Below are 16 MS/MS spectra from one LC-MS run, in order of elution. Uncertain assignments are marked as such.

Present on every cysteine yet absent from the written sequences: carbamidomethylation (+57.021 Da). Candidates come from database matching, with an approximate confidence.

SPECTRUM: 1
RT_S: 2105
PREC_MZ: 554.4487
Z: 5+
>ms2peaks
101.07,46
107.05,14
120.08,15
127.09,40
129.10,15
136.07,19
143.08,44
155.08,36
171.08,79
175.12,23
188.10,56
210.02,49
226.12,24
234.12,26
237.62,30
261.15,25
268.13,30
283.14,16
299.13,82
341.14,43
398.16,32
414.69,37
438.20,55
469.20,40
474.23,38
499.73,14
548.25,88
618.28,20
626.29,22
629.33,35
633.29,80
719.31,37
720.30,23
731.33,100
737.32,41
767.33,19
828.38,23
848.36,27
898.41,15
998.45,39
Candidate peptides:
#1 GPQGPDGQPGADGAP[Oxidation]GQP[Oxidation]GPP[Oxidation]GPP[Oxidation]GSP[Oxidation]GER (prob. 0.20)
#2 GPQGPDGQP[Oxidation]GADGAPGQP[Oxidation]GPP[Oxidation]GPP[Oxidation]GSP[Oxidation]GER (prob. 0.20)
Fragment ions for the first candidate: immonium Q at 101.07, a2 at 127.09, P[Oxidation]G-CO internal at 143.08, b2 at 155.08, P[Oxidation]G internal at 171.08, y1 at 175.12, PQ internal at 226.12, y4^2 at 237.62, P[Oxidation]GP internal at 268.13, b3 at 283.14, P[Oxidation]GQ internal at 299.13, PGAD internal at 341.14, QGPD internal at 398.16, y8^2 at 414.69, P[Oxidation]GPP[Oxidation]G internal at 438.20, P[Oxidation]GQP[Oxidation]G internal at 469.20, y4 at 474.23, y10^2 at 499.73, y11^2 at 548.25, y6 at 618.28, y13^2 at 633.29, b8-H2O at 719.31, b8-NH3 at 720.30, y7 at 731.33, b8 at 737.32, y8 at 828.38, y10 at 998.45

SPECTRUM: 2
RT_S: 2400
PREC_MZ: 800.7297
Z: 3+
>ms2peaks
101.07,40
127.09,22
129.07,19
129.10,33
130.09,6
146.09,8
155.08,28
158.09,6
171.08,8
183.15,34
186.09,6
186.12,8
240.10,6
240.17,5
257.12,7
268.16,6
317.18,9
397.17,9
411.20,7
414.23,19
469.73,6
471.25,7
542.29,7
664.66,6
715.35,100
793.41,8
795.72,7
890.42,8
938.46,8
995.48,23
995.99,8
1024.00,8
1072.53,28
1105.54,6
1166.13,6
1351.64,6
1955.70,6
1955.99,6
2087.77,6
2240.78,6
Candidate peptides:
#1 AGQPGPIGDAGKP[Oxidation]GSVGPP[Oxidation]GEAGPP[Oxidation]GK (prob. 0.35)
Fragment ions: a2 at 101.07, b2 at 129.07, y1-H2O at 129.10, y1-NH3 at 130.09, y2-H2O at 186.12, b3-NH3 at 240.10, b3 at 257.12, GPI internal at 268.16, y3 at 317.18, PP[Oxidation]GE internal at 397.17, b5 at 411.20, y4 at 414.23, y10^2 at 469.73, y5 at 471.25, y6 at 542.29, y24^3 at 715.35, y20^2 at 890.42, y10 at 938.46, y11 at 995.48, y23^2 at 1024.00, y24^2 at 1072.53, y15 at 1351.64

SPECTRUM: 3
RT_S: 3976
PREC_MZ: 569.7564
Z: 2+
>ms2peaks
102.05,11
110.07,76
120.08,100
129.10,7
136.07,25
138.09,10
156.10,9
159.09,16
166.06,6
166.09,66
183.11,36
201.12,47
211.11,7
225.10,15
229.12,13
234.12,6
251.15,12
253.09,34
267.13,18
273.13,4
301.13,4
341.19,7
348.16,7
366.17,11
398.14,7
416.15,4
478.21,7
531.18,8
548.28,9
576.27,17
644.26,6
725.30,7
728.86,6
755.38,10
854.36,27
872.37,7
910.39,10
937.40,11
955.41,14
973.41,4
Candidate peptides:
#1 EVLDHYDTF (prob. 0.50)
Fragment ions: a1 at 102.05, immonium H at 110.07, immonium F at 120.08, immonium Y at 136.07, y1 at 166.09, a2 at 201.12, b2-H2O at 211.11, DH-CO internal at 225.10, b2 at 229.12, DH internal at 253.09, y2 at 267.13, HY-CO internal at 273.13, HY internal at 301.13, LDH internal at 366.17, DHY internal at 416.15, b8-H2O^2 at 478.21, DHYD internal at 531.18, b5-H2O at 576.27, b7-H2O at 854.36, b7 at 872.37, y7 at 910.39, b8-H2O at 955.41, b8 at 973.41

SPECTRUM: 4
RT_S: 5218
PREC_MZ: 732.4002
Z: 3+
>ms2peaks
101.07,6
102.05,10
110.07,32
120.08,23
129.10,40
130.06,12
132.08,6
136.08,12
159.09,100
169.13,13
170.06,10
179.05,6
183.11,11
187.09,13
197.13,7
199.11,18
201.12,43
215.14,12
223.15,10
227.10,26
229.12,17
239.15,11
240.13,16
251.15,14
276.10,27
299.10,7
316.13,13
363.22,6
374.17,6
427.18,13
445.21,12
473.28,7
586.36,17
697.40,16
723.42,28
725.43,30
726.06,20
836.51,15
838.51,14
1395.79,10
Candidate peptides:
#1 EVWEQKPEFAIIHIQGLR at M+2 (prob. 0.90)
Formula: C102H157N27O27 | Intensity explained: 58% | Bond coverage: 6 of 17
Fragment ions: immonium Q at 101.07, a1 at 102.05, immonium H at 110.07, immonium F at 120.08, immonium W at 159.09, PE-CO internal at 199.11, a2 at 201.12, IH-CO internal at 223.15, PE internal at 227.10, b2 at 229.12, IH internal at 251.15, WE internal at 316.13, PEF internal at 374.17, PEFA internal at 445.21, y4 at 473.28, y5 at 586.36, y12^2 at 697.40, y6 at 723.42, y7 at 836.51

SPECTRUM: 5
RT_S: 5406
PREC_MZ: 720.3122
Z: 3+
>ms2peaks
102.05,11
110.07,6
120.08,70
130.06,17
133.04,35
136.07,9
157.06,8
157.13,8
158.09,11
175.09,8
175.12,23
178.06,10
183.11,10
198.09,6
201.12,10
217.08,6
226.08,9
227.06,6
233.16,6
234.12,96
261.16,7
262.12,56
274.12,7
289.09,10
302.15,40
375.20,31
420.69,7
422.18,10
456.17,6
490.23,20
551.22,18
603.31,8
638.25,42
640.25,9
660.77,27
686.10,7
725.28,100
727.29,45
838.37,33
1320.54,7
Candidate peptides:
#1 NFLDLCQDENALSSECSR at M+1 (prob. 0.99)
Formula: C86H136N26O35S2 | Intensity explained: 73% | Bond coverage: 10 of 17
Fragment ions: immonium E at 102.05, immonium F at 120.08, immonium C(cam) at 133.04, y1-NH3 at 158.09, y1 at 175.12, LS-H2O internal at 183.11, LS internal at 201.12, SE internal at 217.08, FL-CO internal at 233.16, a2 at 234.12, FL internal at 261.16, b2 at 262.12, LC internal at 274.12, CQ internal at 289.09, b3 at 375.20, y3 at 422.18, b4 at 490.23, y4 at 551.22, b5 at 603.31, y5 at 638.25, y6 at 725.28, y7 at 838.37, b11 at 1320.54

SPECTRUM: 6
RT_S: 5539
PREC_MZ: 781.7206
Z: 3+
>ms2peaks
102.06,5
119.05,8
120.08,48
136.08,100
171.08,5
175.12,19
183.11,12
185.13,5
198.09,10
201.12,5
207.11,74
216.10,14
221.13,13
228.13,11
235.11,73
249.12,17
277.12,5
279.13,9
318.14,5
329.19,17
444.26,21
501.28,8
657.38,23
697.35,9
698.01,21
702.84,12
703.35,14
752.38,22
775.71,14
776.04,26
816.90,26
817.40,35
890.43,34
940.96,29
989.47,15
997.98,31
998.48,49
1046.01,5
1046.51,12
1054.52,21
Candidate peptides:
#1 YAINTFEVNFEELDGRPATR at M+1 (prob. 0.99)
Formula: C104H156N28O34 | Intensity explained: 91% | Bond coverage: 11 of 19
Fragment ions: immonium E at 102.06, immonium F at 120.08, immonium Y at 136.08, y1 at 175.12, AI internal at 185.13, NT-H2O internal at 198.09, a2 at 207.11, NT internal at 216.10, TF-CO internal at 221.13, IN internal at 228.13, b2 at 235.11, TF internal at 249.12, FE internal at 277.12, y6^2 at 329.19, y4 at 444.26, y6 at 657.38, y12^2 at 702.84, y18^3 at 703.35, y13^2 at 752.38, precursor-NH3^3 at 775.71, precursor-NH3^3+i at 776.04, y14^2 at 816.90, y14^2+i at 817.40, y15^2 at 890.43, y16^2 at 940.96, b17-H2O^2 at 989.47, y17^2 at 997.98, b17^2 at 998.48, y18-NH3^2 at 1046.01, y18-NH3^2+i at 1046.51, y18^2 at 1054.52

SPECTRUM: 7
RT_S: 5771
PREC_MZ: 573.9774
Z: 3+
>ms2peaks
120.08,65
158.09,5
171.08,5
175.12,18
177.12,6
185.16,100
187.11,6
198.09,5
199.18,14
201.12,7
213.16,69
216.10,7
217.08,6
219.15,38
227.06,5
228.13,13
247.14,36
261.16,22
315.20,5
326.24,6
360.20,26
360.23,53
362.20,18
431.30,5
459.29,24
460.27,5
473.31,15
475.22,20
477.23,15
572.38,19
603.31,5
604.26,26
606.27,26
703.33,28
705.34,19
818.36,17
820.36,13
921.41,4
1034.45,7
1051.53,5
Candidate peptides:
#1 VLFVIINTDVEDNAR at M+2 (prob. 0.99)
Formula: C76H124N20O25 | Intensity explained: 79% | Bond coverage: 10 of 14
Fragment ions: immonium F at 120.08, y1-NH3 at 158.09, y1 at 175.12, a2 at 185.16, NT-H2O internal at 198.09, b2 at 213.16, NT internal at 216.10, TD internal at 217.08, FV-CO internal at 219.15, IN internal at 228.13, FV internal at 247.14, LF internal at 261.16, VII internal at 326.24, y3 at 360.20, b3 at 360.23, a4 at 431.30, b4 at 459.29, LFVI internal at 473.31, y4 at 475.22, b5 at 572.38, y5 at 604.26, y6 at 703.33, y7 at 818.36

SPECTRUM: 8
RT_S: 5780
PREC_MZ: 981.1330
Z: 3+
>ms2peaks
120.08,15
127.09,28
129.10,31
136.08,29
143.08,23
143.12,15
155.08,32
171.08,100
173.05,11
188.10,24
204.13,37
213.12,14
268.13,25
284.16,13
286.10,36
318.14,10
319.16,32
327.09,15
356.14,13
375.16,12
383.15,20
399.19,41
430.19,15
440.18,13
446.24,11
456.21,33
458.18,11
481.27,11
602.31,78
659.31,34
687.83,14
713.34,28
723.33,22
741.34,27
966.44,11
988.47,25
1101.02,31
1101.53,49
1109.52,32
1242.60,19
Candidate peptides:
#1 GDDGLP[Oxidation]GLPGAP[Oxidation]GFGVQGPP[Oxidation]GDIGYP[Oxidation]GIDGK (prob. 0.35)
Fragment ions: immonium F at 120.08, PG-CO internal at 127.09, y1-H2O at 129.10, immonium Y at 136.08, P[Oxidation]G-CO internal at 143.08, PG internal at 155.08, P[Oxidation]G internal at 171.08, b2 at 173.05, y2 at 204.13, GPP[Oxidation] internal at 268.13, GLP[Oxidation] internal at 284.16, P[Oxidation]GD internal at 286.10, P[Oxidation]GF internal at 318.14, y3 at 319.16, b4-H2O at 327.09, P[Oxidation]GFG internal at 375.16, PP[Oxidation]GD internal at 383.15, DGLP[Oxidation] internal at 399.19, a5 at 430.19, b5-H2O at 440.18, P[Oxidation]GDIG internal at 456.21, b5 at 458.18, y6 at 602.31, y13^2 at 659.31, y14^2 at 687.83, a8 at 713.34, b8-H2O at 723.33, b8 at 741.34, b11 at 966.44, y20^2 at 988.47, y23^2 at 1101.02, y23^2+i at 1101.53, y26^2 at 1242.60

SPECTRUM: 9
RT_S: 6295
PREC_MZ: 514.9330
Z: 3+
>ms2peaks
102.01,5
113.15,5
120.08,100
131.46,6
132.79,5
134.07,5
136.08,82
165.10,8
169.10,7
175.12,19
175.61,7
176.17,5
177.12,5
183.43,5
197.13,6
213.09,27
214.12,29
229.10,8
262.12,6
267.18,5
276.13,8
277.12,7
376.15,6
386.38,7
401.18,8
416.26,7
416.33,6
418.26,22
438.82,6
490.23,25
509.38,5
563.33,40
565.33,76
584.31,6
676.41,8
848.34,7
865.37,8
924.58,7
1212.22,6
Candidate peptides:
#1 VNFEPDYLFQLR at M+2 (prob. 0.99)
Formula: C73H105N17O20 | Intensity explained: 62% | Bond coverage: 6 of 11
Fragment ions: immonium F at 120.08, immonium Y at 136.08, y1 at 175.12, PD internal at 213.09, b2 at 214.12, NF internal at 262.12, FQ internal at 276.13, FE internal at 277.12, PDY internal at 376.15, y3 at 416.26, b4 at 490.23, y4 at 563.33, y5 at 676.41, b7-NH3 at 848.34, b7 at 865.37

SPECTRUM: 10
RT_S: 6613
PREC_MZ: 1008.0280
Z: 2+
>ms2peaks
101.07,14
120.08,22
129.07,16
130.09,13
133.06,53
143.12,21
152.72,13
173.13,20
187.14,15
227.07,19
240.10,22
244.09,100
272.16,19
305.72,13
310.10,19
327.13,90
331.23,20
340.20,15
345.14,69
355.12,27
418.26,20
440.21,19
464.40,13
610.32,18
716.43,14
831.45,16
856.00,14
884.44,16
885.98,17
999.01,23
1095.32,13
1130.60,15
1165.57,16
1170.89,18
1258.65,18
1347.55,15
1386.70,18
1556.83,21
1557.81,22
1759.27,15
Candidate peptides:
#1 DQTLGLQQDALDNLASLAK at M+1 (prob. 0.99)
Formula: C85H144N24O32 | Intensity explained: 61% | Bond coverage: 10 of 18
Fragment ions: immonium Q at 101.07, y1-NH3 at 130.09, b2-NH3 at 227.07, b2 at 244.09, TLG internal at 272.16, b3-H2O at 327.13, y3 at 331.23, b3 at 345.14, y4 at 418.26, b4-H2O at 440.21, b6-H2O at 610.32, y7 at 716.43, y8 at 831.45, b8 at 884.44, y17^2 at 885.98, precursor-NH3^2 at 999.01, y11 at 1130.60, b11-H2O at 1165.57, y12 at 1258.65, y13 at 1386.70, y15 at 1556.83

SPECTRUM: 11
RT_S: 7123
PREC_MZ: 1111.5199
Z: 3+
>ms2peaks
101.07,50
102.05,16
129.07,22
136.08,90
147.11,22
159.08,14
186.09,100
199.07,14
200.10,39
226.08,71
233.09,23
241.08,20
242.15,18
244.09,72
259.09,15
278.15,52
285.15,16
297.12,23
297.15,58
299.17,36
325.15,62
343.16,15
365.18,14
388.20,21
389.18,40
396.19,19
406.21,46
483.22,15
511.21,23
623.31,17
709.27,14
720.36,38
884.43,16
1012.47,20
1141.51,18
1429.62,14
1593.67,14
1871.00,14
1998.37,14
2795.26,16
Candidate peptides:
#1 ENVANLQSDLSAAQGQIYSAEEEYNSLQMK at M+2 (prob. 0.90)
Formula: C140H220N38O54S | Intensity explained: 78% | Bond coverage: 8 of 29
Fragment ions: immonium Q at 101.07, a1 at 102.05, immonium Y at 136.08, y1 at 147.11, SA internal at 159.08, AN internal at 186.09, AQ internal at 200.10, b2-H2O at 226.08, EE-H2O internal at 241.08, LQ internal at 242.15, b2 at 244.09, EE internal at 259.09, y2 at 278.15, NVA internal at 285.15, ANL internal at 299.17, b3-H2O at 325.15, b3 at 343.16, y3-H2O at 388.20, y3-NH3 at 389.18, b4-H2O at 396.19, y3 at 406.21, b5-NH3 at 511.21, b6-H2O at 623.31, y6 at 720.36, y8 at 1012.47, y9 at 1141.51

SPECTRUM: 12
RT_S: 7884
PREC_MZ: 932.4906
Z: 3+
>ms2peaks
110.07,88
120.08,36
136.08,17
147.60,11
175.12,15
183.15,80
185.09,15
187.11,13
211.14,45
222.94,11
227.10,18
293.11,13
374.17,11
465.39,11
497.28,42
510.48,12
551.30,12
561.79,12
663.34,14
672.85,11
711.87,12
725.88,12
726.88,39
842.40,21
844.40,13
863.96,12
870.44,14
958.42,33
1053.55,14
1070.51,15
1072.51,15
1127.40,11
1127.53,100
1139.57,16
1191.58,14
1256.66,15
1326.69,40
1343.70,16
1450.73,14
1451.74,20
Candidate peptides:
#1 VIFHPEFLSSVSPLIGLDYEEFVR at M+2 (prob. 0.90)
Formula: C133H197N29O37 | Intensity explained: 67% | Bond coverage: 8 of 23
Fragment ions: immonium H at 110.07, immonium F at 120.08, immonium Y at 136.08, y1 at 175.12, PL-CO internal at 183.15, SP internal at 185.09, SV internal at 187.11, PL internal at 211.14, PE internal at 227.10, YE internal at 293.11, PEF internal at 374.17, b4 at 497.28, b12-H2O^2 at 663.34, b13-H2O^2 at 711.87, y12^2 at 725.88, y6 at 842.40, b7 at 870.44, y8 at 1070.51, y9 at 1127.53, b10-H2O at 1139.57, b11 at 1256.66, b12 at 1343.70

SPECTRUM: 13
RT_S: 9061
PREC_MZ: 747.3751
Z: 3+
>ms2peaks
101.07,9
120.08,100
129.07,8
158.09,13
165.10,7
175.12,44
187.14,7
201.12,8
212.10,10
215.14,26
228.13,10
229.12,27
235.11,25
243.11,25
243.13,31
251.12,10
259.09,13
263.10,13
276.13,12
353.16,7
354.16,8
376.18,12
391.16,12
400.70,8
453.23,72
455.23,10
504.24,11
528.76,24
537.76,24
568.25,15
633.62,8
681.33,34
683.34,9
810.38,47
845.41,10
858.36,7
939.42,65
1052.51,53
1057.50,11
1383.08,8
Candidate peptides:
#1 IDFQNQVQTLLEEIDFMR at M+1 (prob. 0.99)
Formula: C99H155N25O32S | Intensity explained: 82% | Bond coverage: 11 of 17
Fragment ions: immonium Q at 101.07, immonium F at 120.08, y1-NH3 at 158.09, y1 at 175.12, TL-CO internal at 187.14, a2 at 201.12, TL internal at 215.14, QV internal at 228.13, b2 at 229.12, DF-CO internal at 235.11, QN internal at 243.11, LE internal at 243.13, EE internal at 259.09, DF internal at 263.10, FQ internal at 276.13, b3 at 376.18, DFQ internal at 391.16, y3 at 453.23, b4 at 504.24, y4 at 568.25, y5 at 681.33, y6 at 810.38, b7 at 845.41, y7 at 939.42, y8 at 1052.51, b9-NH3 at 1057.50

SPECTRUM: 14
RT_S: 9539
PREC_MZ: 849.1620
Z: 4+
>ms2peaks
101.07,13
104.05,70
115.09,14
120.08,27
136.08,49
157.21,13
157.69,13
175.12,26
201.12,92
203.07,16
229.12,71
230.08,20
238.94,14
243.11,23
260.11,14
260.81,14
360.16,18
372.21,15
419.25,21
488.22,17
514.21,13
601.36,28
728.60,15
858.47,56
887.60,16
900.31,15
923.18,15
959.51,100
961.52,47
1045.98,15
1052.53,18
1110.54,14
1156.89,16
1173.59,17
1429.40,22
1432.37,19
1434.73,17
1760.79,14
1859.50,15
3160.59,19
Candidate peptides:
#1 DLMQWTAAMNQLVSSDELANDVTGAEALLER at M+2 (prob. 0.90)
Formula: C143H231N39O52S2 | Intensity explained: 54% | Bond coverage: 7 of 30
Fragment ions: immonium Q at 101.07, immonium M at 104.05, y1 at 175.12, a2 at 201.12, SD internal at 203.07, b2 at 229.12, ND internal at 230.08, NQ internal at 243.11, MQ internal at 260.11, b3 at 360.16, b4 at 488.22, y5 at 601.36, y8 at 858.47, y9 at 959.51

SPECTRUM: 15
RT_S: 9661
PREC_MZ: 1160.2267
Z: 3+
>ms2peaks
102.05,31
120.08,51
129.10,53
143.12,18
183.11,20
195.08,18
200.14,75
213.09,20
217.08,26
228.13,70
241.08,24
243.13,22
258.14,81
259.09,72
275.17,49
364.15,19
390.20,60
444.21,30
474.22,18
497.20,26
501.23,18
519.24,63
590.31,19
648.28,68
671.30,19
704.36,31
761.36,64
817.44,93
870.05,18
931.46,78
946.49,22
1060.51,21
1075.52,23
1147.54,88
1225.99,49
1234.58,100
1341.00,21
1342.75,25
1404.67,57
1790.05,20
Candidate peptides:
#1 NLTDFLIEEANAEEEELLGISSEGIIEEDQK at M+1 (prob. 0.98)
Formula: C149H237N35O60 | Intensity explained: 83% | Bond coverage: 16 of 30
Fragment ions: immonium E at 102.05, immonium F at 120.08, y1-H2O at 129.10, a2 at 200.14, TD internal at 217.08, b2 at 228.13, EE-H2O internal at 241.08, IE internal at 243.13, y2-NH3 at 258.14, EE internal at 259.09, y2 at 275.17, TDF internal at 364.15, y3 at 390.20, b4 at 444.21, y4-H2O at 501.23, y4 at 519.24, y5 at 648.28, b6 at 704.36, y6 at 761.36, b7 at 817.44, y8 at 931.46, b8 at 946.49, y9 at 1060.51, b9 at 1075.52, y10 at 1147.54, y11 at 1234.58, y13 at 1404.67

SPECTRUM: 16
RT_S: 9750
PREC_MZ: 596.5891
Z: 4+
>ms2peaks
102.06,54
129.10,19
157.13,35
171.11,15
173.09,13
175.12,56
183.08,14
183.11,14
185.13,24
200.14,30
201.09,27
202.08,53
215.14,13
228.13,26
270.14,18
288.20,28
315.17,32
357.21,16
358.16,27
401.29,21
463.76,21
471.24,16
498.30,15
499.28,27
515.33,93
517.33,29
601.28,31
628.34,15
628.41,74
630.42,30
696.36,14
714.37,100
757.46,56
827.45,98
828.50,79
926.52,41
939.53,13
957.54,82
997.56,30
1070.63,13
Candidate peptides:
#1 DKIDELLVALSNIEAEINLLR at M+2 (prob. 0.98)
Formula: C105H181N27O35 | Intensity explained: 85% | Bond coverage: 14 of 20
Fragment ions: immonium E at 102.06, AL-CO internal at 157.13, VA internal at 171.11, EA-CO internal at 173.09, y1 at 175.12, EA-H2O internal at 183.08, AL internal at 185.13, NI-CO internal at 200.14, EA internal at 201.09, SN internal at 202.08, NI internal at 228.13, y2 at 288.20, LSN internal at 315.17, b3 at 357.21, IDE internal at 358.16, y3 at 401.29, b8^2 at 463.76, IDEL internal at 471.24, y4-NH3 at 498.30, b9^2 at 499.28, y4 at 515.33, b5 at 601.28, y5 at 628.41, b6-H2O at 696.36, b6 at 714.37, y6 at 757.46, b7 at 827.45, b8 at 926.52, y8-H2O at 939.53, y8 at 957.54, b9 at 997.56, y9 at 1070.63

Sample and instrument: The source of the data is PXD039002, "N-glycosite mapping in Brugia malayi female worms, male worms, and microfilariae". The specimen is from Brugia malayi. Sample details: material: whole worms; time: adult female; treatment: PNGase F deglycosylation in 18O water; extract: total tryptic peptides (no enrichment). The protease used was trypsin. Peptides were fragmented with HCD and the spectra were recorded on Q Exactive.